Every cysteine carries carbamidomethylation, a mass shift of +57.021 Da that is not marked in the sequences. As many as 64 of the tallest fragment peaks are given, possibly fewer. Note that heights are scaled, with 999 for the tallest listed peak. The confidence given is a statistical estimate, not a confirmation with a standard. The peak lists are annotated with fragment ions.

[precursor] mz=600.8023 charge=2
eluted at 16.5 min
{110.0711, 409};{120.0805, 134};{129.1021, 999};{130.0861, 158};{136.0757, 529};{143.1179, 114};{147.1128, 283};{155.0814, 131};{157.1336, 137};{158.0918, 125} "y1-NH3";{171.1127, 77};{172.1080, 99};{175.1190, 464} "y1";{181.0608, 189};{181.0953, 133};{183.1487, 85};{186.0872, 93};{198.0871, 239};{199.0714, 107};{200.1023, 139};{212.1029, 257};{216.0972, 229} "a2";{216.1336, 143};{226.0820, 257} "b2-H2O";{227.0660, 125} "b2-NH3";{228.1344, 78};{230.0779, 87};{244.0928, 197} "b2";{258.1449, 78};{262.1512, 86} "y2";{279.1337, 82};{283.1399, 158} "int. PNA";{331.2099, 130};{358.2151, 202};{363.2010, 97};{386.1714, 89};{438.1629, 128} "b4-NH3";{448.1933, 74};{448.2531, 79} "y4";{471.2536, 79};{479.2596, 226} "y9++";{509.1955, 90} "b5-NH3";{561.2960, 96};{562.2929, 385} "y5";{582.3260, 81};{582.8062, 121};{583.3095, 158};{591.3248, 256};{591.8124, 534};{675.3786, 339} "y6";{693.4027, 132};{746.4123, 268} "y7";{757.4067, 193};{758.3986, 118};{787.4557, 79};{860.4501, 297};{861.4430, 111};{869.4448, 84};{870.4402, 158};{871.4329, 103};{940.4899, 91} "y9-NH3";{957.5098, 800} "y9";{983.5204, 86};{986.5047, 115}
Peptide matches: {"QDPNALNSVSR": 0.99}
Mods: none | Chemical formula: C48H81N17O19 | Share of listed intensity explained: 33% | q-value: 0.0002 | Measured neutral mass: 1199.590 Da | Order taken from the database: Q1-D2, P3-N4, S8-V9

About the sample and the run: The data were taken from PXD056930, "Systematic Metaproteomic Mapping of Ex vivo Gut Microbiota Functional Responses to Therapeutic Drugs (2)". Recorded for this sample: organism: human gut metagenome; material: feces (ex vivo cultured gut microbiota). Proteolytic enzyme: trypsin. MS2 spectra: HCD, acquired on Orbitrap Exploris 480.